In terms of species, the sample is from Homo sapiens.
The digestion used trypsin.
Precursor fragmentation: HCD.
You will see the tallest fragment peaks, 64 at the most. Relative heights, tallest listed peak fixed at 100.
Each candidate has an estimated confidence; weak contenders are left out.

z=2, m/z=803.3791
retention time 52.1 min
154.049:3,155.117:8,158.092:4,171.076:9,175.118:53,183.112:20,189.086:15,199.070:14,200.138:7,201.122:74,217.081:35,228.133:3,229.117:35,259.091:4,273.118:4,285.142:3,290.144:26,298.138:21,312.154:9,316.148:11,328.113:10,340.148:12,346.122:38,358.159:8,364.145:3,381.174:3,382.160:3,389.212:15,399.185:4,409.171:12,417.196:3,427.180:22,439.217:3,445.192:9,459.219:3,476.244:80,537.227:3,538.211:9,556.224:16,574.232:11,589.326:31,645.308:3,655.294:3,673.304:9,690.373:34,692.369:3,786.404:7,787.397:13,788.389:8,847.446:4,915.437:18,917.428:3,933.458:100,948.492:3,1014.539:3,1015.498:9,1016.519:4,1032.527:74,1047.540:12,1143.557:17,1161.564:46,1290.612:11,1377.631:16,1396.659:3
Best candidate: N(+0.98)LSEEVENTISVDR (99%)
Modifications: deamidation on N1
Formula: C65H108N18O29
Calculated monoisotopic mass: 1604.7530 Da
Error: -5.8 ppm
Explained intensity: 85%
Cleavages seen: 11 of 13
Explained peaks:
| m/z | ion |
|---|---|
| 933.46 | y8 |
| 476.24 | y4 |
| 1032.53 | y9 |
| 201.12 | a2 |
| 175.12 | y1 |
| 1161.56 | y10 |
| 346.12 | internal SEE |
| 217.08 | internal SE |
| 229.12 | b2 |
| 690.37 | y6 |
| 589.33 | y5 |
| 290.14 | y2 |
| 427.18 | b4-H2O |
| 298.14 | b3-H2O |
| 1143.56 | y10-H2O |
| 556.22 | b5-H2O |
| 1377.63 | y12 |
| 389.21 | y3 |
| 189.09 | internal SE-CO |
| 199.07 | internal SE-H2O |
| 787.40 | y7-NH3 |
| 340.15 | internal EEV-H2O |
| 316.15 | b3 |
| 574.23 | b5 |
| 1290.61 | y11 |
| 328.11 | internal SEE-H2O |
| 1015.50 | y9-NH3 |
| 445.19 | b4 |
| 673.30 | b6 |
| 358.16 | internal EEV |
| 786.40 | y7-H2O |
| 273.12 | y2-NH3 |
| 158.09 | y1-NH3 |
| 259.09 | internal EE |
| 417.20 | a4 |
| 655.29 | b6-H2O |
| 645.31 | a6 |
| 459.22 | y4-NH3 |